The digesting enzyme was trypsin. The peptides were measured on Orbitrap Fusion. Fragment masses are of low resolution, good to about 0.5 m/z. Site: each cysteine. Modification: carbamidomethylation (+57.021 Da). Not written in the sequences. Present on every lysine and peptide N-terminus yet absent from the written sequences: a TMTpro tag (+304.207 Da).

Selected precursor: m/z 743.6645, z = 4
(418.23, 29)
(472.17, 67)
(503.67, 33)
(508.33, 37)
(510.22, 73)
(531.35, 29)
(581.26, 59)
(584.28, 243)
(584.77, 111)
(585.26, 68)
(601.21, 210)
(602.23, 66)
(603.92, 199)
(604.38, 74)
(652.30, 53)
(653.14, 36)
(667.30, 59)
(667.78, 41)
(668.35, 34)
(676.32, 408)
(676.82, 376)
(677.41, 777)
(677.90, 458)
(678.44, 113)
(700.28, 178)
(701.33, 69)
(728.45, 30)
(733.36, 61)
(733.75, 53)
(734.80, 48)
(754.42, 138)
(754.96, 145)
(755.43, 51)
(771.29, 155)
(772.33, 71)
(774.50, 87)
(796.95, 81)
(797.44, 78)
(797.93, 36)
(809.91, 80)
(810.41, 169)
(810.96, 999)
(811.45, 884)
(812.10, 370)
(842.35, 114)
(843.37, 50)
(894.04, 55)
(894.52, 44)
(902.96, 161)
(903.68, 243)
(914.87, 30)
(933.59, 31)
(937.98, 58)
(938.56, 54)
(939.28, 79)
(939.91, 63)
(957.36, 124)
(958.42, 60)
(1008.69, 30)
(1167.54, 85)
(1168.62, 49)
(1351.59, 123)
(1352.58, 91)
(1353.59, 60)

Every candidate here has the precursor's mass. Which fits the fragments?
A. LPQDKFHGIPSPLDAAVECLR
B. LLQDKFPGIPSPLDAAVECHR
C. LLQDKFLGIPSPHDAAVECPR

B

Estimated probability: 0.99
Annotation:
m/z 810.96: b9++
m/z 677.41: b6++
m/z 676.32: y12++
m/z 584.28: y10++
m/z 601.21: y4+
m/z 603.92: b5++
m/z 700.28: y5+
m/z 902.96: b11++
m/z 771.29: y6+
m/z 754.96: b8++
m/z 957.36: y8+
m/z 1351.59: y12+
m/z 842.35: y7+
m/z 1352.58: y12+ isotope
m/z 774.50: b4+
m/z 1167.54: y10+
m/z 809.91: y15++
m/z 939.28: y8-H2O+
m/z 772.33: y6+ isotope
m/z 701.33: y5+ isotope
m/z 472.17: y3+
m/z 602.23: y4+ isotope
m/z 958.42: y8+ isotope
m/z 667.30: y12-H2O++
m/z 894.04: b11-H2O++
m/z 843.37: y7+ isotope
m/z 1168.62: y10+ isotope
m/z 531.35: b2+
m/z 418.23: b1+